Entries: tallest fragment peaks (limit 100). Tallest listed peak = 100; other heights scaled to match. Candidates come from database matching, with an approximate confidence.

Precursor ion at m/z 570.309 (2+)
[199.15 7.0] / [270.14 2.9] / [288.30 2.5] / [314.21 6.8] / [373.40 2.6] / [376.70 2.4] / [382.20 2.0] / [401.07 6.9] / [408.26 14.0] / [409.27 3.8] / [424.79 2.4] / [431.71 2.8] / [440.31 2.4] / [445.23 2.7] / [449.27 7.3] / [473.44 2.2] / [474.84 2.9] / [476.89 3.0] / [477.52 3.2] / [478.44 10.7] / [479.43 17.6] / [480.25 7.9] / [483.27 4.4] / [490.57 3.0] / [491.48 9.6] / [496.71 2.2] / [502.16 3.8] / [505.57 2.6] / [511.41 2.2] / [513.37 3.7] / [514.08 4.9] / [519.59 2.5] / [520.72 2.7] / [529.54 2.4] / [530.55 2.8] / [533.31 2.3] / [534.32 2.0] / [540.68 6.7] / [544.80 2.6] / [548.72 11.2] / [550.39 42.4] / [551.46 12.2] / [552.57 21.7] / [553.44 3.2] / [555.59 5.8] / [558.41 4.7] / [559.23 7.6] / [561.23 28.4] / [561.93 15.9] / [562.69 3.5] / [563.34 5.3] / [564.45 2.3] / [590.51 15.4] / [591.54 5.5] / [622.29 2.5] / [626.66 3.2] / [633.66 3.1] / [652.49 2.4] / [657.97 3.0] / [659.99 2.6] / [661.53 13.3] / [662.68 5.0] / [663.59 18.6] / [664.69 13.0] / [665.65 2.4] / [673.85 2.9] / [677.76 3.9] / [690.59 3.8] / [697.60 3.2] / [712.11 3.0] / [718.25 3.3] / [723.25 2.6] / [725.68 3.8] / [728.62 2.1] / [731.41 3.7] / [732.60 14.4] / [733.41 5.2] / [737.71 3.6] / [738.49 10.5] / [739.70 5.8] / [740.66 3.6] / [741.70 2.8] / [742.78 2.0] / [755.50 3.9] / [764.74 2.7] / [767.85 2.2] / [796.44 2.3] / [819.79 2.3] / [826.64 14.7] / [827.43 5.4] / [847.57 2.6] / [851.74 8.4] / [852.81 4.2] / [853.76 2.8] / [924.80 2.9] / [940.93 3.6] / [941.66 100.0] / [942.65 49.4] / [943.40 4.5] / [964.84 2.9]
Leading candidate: VVDYLAANFK
Match confidence: 0.99
Close rivals: nothing close
Elemental formula: C54H82N12O15 | Theoretical neutral mass: 1138.6023 Da | Backbone bonds with an ion: 6 of 9 | Residues whose order the peaks leave open: N8-K10
Assigned peaks:
  408.26 y3
  409.27 y3 M+1
  479.43 y4
  550.39 y5
  551.46 y5 M+1
  561.23 precursor-18^2+
  590.51 b5
  591.54 b5 M+1
  661.53 b6
  662.68 b6 M+1
  663.59 y6
  732.60 b7
  733.41 b7 M+1
  826.64 y7
  941.66 y8
  942.65 y8 M+1

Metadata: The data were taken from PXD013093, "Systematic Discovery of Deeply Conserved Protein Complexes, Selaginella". The sample comes from Selaginella moellendorffii. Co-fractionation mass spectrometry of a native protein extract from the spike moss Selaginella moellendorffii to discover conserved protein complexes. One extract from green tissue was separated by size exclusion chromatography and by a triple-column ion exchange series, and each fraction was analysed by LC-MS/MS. Experimental condition: run type: fraction series; material: green tissue; extract: native protein extract, size exclusion chromatography; fraction: SEC fraction 33. The peptides come from proteins digested with trypsin. Note that the instrument was Orbitrap Fusion Lumos. Fragment m/z values are accurate only to about 0.5.